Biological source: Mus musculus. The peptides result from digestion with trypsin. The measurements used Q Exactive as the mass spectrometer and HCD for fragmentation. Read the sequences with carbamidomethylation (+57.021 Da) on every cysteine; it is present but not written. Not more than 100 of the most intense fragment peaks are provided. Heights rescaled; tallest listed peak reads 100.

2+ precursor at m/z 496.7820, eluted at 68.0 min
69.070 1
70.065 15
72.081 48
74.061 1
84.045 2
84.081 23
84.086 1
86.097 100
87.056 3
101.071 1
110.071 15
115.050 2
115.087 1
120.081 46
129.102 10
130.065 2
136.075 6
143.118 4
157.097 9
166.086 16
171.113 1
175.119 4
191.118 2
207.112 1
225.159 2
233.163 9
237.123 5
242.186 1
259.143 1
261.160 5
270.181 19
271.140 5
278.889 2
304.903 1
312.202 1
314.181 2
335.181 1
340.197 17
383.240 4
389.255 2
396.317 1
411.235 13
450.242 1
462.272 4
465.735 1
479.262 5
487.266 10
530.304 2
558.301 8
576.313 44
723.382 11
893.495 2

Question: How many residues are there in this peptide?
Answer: It contains 8 residues.

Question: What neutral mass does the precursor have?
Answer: It comes to 991.549 Da, via (m/z − 1.00728) × 2.

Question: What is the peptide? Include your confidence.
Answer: VGIFPK[GG]AF 99%

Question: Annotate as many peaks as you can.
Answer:
70.065  Imm-P
72.081  Imm-V
86.097  Imm-L/I
120.081  Imm-F
129.102  a2
143.118  int. GI-CO
157.097  b2
166.086  y1
171.113  int. GI
233.163  int. IF-CO
237.123  y2
242.186  a3
261.160  int. IF
270.181  b3
312.202  int. PK[GG]-CO
314.181  int. K[GG]A
340.197  int. PK[GG]
411.235  int. PK[GG]A
479.262  y3
487.266  int. FPK[GG]
558.301  y4-H2O
576.313  y4
723.382  y5
893.495  y7

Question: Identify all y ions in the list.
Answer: y1, y2, y3, y4, y5 and y7.

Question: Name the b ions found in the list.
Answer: b2 and b3.